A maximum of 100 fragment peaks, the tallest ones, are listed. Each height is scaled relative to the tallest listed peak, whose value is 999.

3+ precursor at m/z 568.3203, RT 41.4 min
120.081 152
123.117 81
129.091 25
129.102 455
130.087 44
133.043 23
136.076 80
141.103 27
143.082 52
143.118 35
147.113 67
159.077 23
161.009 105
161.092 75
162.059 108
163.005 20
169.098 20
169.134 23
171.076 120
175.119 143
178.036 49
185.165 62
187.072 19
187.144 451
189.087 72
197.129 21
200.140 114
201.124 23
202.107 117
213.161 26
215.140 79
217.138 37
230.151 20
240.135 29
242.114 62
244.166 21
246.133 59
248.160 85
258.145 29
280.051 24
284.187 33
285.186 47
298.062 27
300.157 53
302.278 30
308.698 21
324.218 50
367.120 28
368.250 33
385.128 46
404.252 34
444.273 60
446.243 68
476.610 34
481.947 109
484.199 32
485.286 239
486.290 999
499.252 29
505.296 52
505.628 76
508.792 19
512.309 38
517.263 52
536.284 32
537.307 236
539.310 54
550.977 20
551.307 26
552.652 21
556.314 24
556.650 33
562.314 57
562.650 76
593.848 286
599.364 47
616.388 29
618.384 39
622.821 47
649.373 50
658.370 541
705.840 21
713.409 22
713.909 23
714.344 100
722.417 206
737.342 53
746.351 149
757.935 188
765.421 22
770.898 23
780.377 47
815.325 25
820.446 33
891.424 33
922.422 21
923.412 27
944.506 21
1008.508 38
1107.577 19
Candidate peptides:
* STAKEIGEATVTALRR (almost certain, 99%)
Modified residues: none; Theoretical neutral mass: 1701.9373 Da; Mass error: +1.0 ppm; Explained intensity: 33%; Bond coverage: 10 of 15; Order not fixed by the main ion series: A9-V11, T12-R15
Ions assigned: a2 (161.09); b2-H2O (171.08); y1 (175.12); b2 (189.09); b3-H2O (242.11); int(EIG) (300.16); y5^2+ (308.70); y8^2+ (444.27); y13^3+ (481.95); b5-H2O (499.25); y14^3+ (505.63); y9^2+ (508.79); b5 (517.26); y10^2+ (537.31); y15^3+ (539.31); precursor-H2O^3+ (562.31); precursor-H2O^3+ M+1 (562.65); y11^2+ (593.85); y5-NH3 (599.36); y5 (616.39); y12^2+ (658.37); y13-H2O^2+ (713.41); y13-NH3^2+ (713.91); y13^2+ (722.42); y14^2+ (757.94)
Looks chimeric with: TIC[Carbamidomethyl]SHVENM[Oxidation]ITGVTK, charge 3, m/z 569.28; its peaks: y1 (147.11); b2 (215.14); y2 (248.16); y4 (404.25); y5 (505.30); y6 (618.38); y7 (765.42); y9 (1008.51); y10 (1107.58)

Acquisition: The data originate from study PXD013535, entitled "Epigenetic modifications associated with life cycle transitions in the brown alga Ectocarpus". The sample analysed here came from Ectocarpus siliculosus. Conditions of this sample: strain: Ec32; material: histones from isolated nuclei; extract: acid-extracted histones, SDS-PAGE gel band, protease digest. Protease: trypsin. MS/MS on Q Exactive HF-X, fragmentation by HCD.